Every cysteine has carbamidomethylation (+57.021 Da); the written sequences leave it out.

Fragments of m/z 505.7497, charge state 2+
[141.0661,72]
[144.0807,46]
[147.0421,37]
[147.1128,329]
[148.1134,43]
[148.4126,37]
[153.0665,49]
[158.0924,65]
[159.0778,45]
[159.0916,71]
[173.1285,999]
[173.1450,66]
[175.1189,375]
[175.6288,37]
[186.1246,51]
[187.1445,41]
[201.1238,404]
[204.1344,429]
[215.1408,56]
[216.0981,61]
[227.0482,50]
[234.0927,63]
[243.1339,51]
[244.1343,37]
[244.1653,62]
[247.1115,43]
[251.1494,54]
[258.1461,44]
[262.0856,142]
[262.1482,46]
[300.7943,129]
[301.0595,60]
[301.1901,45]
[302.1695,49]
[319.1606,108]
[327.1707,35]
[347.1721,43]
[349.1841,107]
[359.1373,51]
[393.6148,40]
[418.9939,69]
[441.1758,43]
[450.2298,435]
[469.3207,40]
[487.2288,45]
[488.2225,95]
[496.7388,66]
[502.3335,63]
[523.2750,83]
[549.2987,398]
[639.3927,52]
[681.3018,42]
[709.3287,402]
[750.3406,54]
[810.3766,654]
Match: SLTCVTSSR
Conf.: 99%
PTMs: only the fixed ones; Molecular formula: C39H71N13O16S; Monoisotopic mass: 1009.4862 Da; Intensity explained: 60%; Backbone bonds with an ion: 7 of 8; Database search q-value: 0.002; Neutral mass: 1009.485 Da; Specificity: one end was not made by the enzyme
Labelled peaks: {"158.0924": "y1-NH3", "173.1285": "a2", "175.1189": "y1", "187.1445": "int. LT-CO", "201.1238": "b2", "215.1408": "int. LT", "234.0927": "int. TC-CO", "262.0856": "int. TC", "262.1482": "y2", "302.1695": "b3", "349.1841": "y3", "450.2298": "y4", "549.2987": "y5", "709.3287": "y6", "810.3766": "y7"}

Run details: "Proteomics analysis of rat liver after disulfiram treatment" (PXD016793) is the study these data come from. Sample species: Rattus norvegicus. Sample details: strain: Sprague-Dawley; material: liver; treatment: none (standard diet alone); dose: 0 mg/kg body weight; medium: standard diet; time: 12 weeks. enzyme=trypsin. MS/MS on Q Exactive, fragmentation by HCD.